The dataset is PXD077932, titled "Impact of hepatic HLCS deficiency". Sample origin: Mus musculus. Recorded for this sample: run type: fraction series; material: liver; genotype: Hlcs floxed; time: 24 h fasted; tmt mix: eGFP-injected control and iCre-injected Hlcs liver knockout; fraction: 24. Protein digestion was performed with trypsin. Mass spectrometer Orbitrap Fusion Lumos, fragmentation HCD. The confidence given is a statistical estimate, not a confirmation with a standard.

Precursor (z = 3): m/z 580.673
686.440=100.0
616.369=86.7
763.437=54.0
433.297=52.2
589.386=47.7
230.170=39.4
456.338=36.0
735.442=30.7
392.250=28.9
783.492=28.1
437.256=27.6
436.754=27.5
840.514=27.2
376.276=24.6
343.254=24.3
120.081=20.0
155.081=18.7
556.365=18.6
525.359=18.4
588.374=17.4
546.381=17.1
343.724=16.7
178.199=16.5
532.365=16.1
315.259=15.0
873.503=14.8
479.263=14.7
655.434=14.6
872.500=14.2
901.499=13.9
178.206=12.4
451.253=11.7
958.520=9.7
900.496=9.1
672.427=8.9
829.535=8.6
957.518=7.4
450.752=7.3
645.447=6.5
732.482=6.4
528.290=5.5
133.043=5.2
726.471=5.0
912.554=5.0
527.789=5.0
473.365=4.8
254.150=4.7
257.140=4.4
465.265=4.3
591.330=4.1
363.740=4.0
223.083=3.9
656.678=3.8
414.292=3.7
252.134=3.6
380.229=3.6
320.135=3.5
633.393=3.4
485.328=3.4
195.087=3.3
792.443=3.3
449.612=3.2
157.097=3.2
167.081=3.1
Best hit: [+229.1629]-ILC[+57.0215]FHGPPGVGK[+229.1629] (firm, 99%)
Matched intensity: 73% | Backbone bonds with an ion: 11 of 11 | Protein's organism: Mus musculus | Observed mass: 1738.997 Da | Order not fixed by the main ion series: none
Fragment assignments:
686.440=100.0 "y5"
616.369=86.7 "b3"
763.437=54.0 "b4"
433.297=52.2 "y2"
589.386=47.7 "y4"
230.170=39.4 "whole tag"
456.338=36.0 "b2"
735.442=30.7 "a4"
392.250=28.9 "y6 2+"
783.492=28.1 "y6"
437.256=27.6 "?"
436.754=27.5 "?"
840.514=27.2 "y7"
376.276=24.6 "y1"
343.254=24.3 "b1"
120.081=20.0 "imm F"
155.081=18.7 "internal GP"
556.365=18.6 "?"
525.359=18.4 "?"
588.374=17.4 "a3"
546.381=17.1 "?"
343.724=16.7 "y5 2+"
178.199=16.5 "?"
532.365=16.1 "y3"
315.259=15.0 "a1"
873.503=14.8 "a5 M+1"
479.263=14.7 "b6 2+"
655.434=14.6 "?"
872.500=14.2 "a5"
901.499=13.9 "?"
178.206=12.4 "?"
451.253=11.7 "?"
958.520=9.7 "?"
900.496=9.1 "b5"
672.427=8.9 "?"
829.535=8.6 "?"
957.518=7.4 "b6"
450.752=7.3 "b5 2+"
645.447=6.5 "?"
732.482=6.4 "?"
528.290=5.5 "b7 2+ M+1"
133.043=5.2 "imm C(cam)"
726.471=5.0 "?"
912.554=5.0 "?"
527.789=5.0 "b7 2+"
473.365=4.8 "?"
254.150=4.7 "internal PGV"
257.140=4.4 "?"
465.265=4.3 "?"
591.330=4.1 "?"
363.740=4.0 "?"
223.083=3.9 "?"
656.678=3.8 "?"
414.292=3.7 "?"
252.134=3.6 "internal GPP"
380.229=3.6 "?"
320.135=3.5 "?"
633.393=3.4 "?"
485.328=3.4 "?"
195.087=3.3 "internal HG"
792.443=3.3 "?"
449.612=3.2 "?"
157.097=3.2 "internal GV"
167.081=3.1 "?"